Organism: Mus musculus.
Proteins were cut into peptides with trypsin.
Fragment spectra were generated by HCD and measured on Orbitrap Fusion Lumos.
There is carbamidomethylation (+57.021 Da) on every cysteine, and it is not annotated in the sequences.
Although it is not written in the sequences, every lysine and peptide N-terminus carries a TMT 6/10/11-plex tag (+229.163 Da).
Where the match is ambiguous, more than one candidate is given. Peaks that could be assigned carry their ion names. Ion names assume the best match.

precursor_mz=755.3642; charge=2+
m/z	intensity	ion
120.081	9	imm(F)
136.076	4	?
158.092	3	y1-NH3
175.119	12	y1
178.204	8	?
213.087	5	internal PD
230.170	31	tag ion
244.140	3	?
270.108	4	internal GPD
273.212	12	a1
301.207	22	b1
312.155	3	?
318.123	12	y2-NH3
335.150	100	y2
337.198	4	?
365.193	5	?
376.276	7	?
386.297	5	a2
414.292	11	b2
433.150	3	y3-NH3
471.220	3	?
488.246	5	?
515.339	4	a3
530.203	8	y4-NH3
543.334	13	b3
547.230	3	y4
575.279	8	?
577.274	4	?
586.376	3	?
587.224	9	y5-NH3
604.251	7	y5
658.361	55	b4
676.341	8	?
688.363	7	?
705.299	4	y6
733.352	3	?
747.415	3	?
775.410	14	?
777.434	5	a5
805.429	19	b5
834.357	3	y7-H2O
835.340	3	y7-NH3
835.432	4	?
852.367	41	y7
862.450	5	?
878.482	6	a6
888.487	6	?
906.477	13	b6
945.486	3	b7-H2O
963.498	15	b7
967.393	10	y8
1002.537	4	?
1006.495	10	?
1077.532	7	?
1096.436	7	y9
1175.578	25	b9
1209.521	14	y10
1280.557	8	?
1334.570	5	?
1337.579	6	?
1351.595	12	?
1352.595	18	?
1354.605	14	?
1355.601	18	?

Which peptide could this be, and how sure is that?
ALEDFTGPDCR
Confidence in the match: almost certain
Alternatives: nothing close

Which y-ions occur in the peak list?
y1, y2, y4, y5, y6, y7, y8, y9 and y10.

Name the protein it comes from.
Transport and Golgi organization protein 1 homolog (Mia3, Q8BI84), residues 52 to 62.

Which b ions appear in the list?
b1, b2, b3, b4, b5, b6, b7 and b9.

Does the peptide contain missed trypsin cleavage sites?
It has none.